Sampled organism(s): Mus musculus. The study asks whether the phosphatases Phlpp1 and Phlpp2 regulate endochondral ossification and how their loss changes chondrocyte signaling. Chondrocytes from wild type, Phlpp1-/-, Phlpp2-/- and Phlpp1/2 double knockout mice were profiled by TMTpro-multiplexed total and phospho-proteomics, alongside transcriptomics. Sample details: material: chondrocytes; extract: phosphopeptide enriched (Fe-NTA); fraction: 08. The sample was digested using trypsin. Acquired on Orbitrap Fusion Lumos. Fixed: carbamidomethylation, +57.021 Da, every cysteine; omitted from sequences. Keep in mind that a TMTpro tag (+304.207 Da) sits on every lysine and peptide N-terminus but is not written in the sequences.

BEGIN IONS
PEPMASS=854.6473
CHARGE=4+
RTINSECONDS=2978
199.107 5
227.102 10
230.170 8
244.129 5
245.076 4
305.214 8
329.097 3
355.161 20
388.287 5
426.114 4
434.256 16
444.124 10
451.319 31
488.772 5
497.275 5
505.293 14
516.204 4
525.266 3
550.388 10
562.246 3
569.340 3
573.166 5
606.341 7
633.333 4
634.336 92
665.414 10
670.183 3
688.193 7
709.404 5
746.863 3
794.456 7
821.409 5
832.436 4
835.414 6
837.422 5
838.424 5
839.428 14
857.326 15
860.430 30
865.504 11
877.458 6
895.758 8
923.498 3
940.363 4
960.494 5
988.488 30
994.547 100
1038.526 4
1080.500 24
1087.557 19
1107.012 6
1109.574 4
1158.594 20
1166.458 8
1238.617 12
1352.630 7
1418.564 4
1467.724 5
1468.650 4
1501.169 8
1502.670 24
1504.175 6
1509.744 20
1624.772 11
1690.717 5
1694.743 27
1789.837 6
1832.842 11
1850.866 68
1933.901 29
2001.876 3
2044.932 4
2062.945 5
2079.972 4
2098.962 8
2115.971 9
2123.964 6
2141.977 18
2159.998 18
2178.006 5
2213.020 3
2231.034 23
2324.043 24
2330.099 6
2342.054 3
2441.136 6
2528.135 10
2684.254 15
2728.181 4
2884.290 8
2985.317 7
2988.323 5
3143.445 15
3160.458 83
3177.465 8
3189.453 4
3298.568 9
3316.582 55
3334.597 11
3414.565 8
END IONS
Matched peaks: 451.319 [y1 +K]; 709.404 [y3 +EE]; 865.504 [y4 +R]; 994.547 [y5 +E]; 1109.574 [y6 +D]; 1238.617 [y7 +E]; 1509.744 [y9 +RD]; 1624.772 [y10 +D]; 1850.866 [y12 +PE]; 434.256 [b1 +E]; 505.293 [b2 +A]; 634.336 [b3 +E]; 860.430 [b5 +PE]; 988.488 [b6 +Q]; 1087.557 [b7 +V]; 1158.594 [b8 +A]; 488.772 [y5-H2O(2+)]; 746.863 [y9-NH3(2+)]; 1832.842 [y12-H2O]; 1933.901 [y13-H3PO4]; 2159.998 [y15-H3PO4]; 1080.500 [y15-H3PO4(2+)]; 2231.034 [y16-H3PO4]; 2330.099 [y17-H3PO4]; 2684.254 [y20-H3PO4]; 1467.724 [b11-H3PO4]; 2044.932 [b15-H2O]; 2079.972 [b16-H3PO4]; 2324.043 [b18-H3PO4]; 606.341 [a3]; 832.436 [a5]; 960.494 [a6]; 199.107 [internal EP-CO]; 227.102 [internal EP]; 245.076 [internal ED]; 355.161 [internal PEQ]; 516.204 [internal EDRD]; 525.266 [internal PEQVA]; 305.214 [tag ion]
Top hit: EAEPEQVAPET(+79.97)PEDRDEDEREEK (0.99)
Modifications: phosphorylation on T11; Elemental formula: C126[13C]14H222N33[15N]4O59P; Calculated monoisotopic mass: 3414.5597 Da; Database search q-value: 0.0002; Taxon: Mus musculus; Precursor neutral mass: 3414.560 Da